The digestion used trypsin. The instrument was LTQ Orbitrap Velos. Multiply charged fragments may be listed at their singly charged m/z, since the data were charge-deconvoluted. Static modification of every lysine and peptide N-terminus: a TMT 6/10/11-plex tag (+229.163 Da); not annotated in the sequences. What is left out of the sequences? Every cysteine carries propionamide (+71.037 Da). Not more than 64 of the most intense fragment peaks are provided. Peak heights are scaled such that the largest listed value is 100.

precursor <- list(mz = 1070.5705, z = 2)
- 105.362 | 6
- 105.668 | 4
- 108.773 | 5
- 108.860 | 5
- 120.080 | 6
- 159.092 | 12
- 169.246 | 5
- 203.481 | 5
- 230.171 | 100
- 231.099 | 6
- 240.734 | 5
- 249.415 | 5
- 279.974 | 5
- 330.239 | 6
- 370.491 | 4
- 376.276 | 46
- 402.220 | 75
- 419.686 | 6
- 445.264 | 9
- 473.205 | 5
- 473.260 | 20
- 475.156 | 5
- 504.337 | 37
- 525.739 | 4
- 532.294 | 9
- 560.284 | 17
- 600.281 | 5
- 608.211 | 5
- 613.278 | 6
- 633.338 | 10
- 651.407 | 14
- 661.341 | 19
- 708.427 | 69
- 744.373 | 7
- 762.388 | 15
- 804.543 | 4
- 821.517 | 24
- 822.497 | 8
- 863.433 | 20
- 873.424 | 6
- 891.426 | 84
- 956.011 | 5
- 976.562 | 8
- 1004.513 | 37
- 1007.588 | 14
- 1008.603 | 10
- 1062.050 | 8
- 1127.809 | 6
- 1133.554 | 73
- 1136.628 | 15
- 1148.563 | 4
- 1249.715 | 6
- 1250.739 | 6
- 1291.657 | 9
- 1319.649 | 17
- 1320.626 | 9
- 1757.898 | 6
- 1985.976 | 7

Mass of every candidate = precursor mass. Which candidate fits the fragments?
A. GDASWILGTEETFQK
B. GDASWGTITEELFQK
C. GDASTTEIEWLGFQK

C.

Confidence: very high, 99%
Peak labels: 120.080 imm F; 159.092 imm W; 230.171 whole tag; 231.099 internal TE; 376.276 y1; 402.220 b2; 445.264 a3; 473.260 b3; 504.337 y2; 532.294 a4; 560.284 b4; 633.338 a5; 651.407 y3; 661.341 b5; 708.427 y4; 744.373 b6-H2O; 762.388 b6; 821.517 y5; 863.433 a7; 873.424 b7-H2O; 891.426 b7; 1004.513 b8; 1007.588 y6; 1062.050 parent-NH3^2; 1133.554 b9; 1136.628 y7; 1249.715 y8; 1319.649 b10